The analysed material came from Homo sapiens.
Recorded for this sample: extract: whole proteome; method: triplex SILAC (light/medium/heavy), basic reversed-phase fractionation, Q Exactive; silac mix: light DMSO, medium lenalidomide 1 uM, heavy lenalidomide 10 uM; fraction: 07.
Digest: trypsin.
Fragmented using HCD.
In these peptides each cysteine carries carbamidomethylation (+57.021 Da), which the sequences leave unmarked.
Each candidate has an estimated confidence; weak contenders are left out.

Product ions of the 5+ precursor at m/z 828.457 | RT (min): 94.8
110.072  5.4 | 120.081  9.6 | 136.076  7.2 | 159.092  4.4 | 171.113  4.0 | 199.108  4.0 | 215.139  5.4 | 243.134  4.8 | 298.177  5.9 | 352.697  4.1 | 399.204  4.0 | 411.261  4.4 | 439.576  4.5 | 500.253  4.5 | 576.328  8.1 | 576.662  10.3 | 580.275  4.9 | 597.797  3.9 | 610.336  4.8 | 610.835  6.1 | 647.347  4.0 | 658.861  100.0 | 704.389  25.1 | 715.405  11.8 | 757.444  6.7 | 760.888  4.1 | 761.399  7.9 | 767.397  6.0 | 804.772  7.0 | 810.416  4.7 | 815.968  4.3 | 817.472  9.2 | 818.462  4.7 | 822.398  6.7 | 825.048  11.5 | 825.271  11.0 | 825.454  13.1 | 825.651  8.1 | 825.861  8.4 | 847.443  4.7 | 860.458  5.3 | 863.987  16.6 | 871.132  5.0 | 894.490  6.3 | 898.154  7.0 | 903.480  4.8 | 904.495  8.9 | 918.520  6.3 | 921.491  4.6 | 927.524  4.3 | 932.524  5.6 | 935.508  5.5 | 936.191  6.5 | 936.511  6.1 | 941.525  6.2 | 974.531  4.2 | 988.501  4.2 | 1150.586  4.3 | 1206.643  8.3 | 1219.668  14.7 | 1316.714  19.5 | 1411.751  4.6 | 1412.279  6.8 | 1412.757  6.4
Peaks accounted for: 110.072 is imm. H, 120.081 is imm. F, 171.113 is int. IG, 199.108 is int. PT, 215.139 is a2, 243.134 is b2, 298.177 is int. PTV, 352.697 is y6++, 399.204 is int. PPGF, 411.261 is int. LPTV, 439.576 is y12+++, 500.253 is int. PPGFT, 576.328 is y4, 580.275 is b5, 610.336 is y11++, 610.835 is y11++ 13C, 658.861 is y12++, 704.389 is y6, 715.405 is y13++, 760.888 is b13++, 804.772 is b21+++, 810.416 is b14++, 817.472 is y7, 822.398 is b7, 825.048 is parent-NH3^5, 863.987 is y16++, 918.520 is y8, 941.525 is b25+++, 1206.643 is b21++, 1219.668 is y11, 1316.714 is y12, 1412.757 is y13-NH3
What it could be:
- ELEHALEKNEVDLVVHSLKDLPTVLPPGFTIGAICKR (prob. 90%)
Modified residues: only the fixed ones
Chemical formula: C186H305N49O55S
Matched intensity: 63%
Bonds covered: 13 of 36
Species: Homo sapiens
Observed mass: 4137.249 Da
Order not fixed by the main ion series: E1-L2, E3-A5, L6-E7, K8-L13, V15-L21, P22-V24, P27-F29, G32-A33, I34-R37